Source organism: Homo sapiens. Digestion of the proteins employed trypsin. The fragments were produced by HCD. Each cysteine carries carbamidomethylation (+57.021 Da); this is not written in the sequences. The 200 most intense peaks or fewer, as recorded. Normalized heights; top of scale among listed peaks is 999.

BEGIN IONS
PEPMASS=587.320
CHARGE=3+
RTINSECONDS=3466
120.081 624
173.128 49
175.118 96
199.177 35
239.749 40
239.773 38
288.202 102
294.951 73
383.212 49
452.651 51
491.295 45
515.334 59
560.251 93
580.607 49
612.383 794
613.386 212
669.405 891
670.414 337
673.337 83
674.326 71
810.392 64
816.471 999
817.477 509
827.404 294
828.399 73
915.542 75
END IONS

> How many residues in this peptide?
Number of residues: 16.

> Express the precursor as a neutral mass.
1758.938 Da, found by subtracting 1.00728 from the m/z and multiplying the difference by 3.

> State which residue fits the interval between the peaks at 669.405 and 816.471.
The gap equals 147.066 and corresponds to phenylalanine (F), which has a residue mass of 147.068.

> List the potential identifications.
MSVQNLATVFGPNILR - near certain, 99%

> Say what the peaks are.
y7 816.47; y6 669.41; y5 612.38; immonium F 120.08; y7 isotope 817.48; y6 isotope 670.41; b8-H2O 827.40; y5 isotope 613.39; y2 288.20; y1 175.12; b5 560.25; b6 673.34; y8 915.54; y4 515.33